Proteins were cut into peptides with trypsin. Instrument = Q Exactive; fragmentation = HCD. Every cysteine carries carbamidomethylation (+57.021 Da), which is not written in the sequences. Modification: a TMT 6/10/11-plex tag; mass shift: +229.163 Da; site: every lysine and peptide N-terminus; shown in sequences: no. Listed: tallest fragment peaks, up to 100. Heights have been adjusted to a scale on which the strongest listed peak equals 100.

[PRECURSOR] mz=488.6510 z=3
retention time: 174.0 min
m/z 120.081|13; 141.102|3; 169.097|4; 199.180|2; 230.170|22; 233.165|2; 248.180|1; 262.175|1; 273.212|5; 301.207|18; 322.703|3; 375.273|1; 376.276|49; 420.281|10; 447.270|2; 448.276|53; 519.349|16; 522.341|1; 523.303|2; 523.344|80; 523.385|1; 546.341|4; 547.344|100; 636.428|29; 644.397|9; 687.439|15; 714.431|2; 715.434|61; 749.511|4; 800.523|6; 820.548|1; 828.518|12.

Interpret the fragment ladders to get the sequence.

The 3+ precursor at m/z 488.6510 corresponds to a neutral mass of 1462.931 Da.

y ladder from the C-terminus, baseline water + proton = 19.018:
y1 376.276: +357.258 = K(+229.16)
y2 523.344: +147.068 = F
y3 636.428: +113.084 = L/I
y4 749.511: +113.083 = L/I
y5 820.548: +71.037 = A
Last y ion to whole peptide (MH+): 643.39 = unidentified residues

In the b series, reading runs from the N-terminus and begins at a proton (1.007):
b1 301.207: +300.200 = A with the terminal +229.16
b2 448.276: +147.069 = F
b3 547.344: +99.068 = V
b4 644.397: +97.053 = P
b5 715.434: +71.037 = A
b6 828.518: +113.084 = L/I
Delta (MH+ - H2O - last b): 617.41 = unidentified residues

Match: AFVPAILFK, calculated mass 1462.932 Da. These steps cannot tell L from I.

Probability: 99%
Peak annotations: 547.344 is b3; 523.344 is y2; 715.434 is b5; 448.276 is b2; 376.276 is y1; 636.428 is y3; 230.170 is cleaved tag; 301.207 is b1; 519.349 is a3; 687.439 is a5; 120.081 is F immonium; 828.518 is b6; 420.281 is a2; 644.397 is b4; 800.523 is a6; 273.212 is a1; 169.097 is int. PA; 749.511 is y4; 141.102 is int. PA-28; 262.175 is y2(2+); 820.548 is y5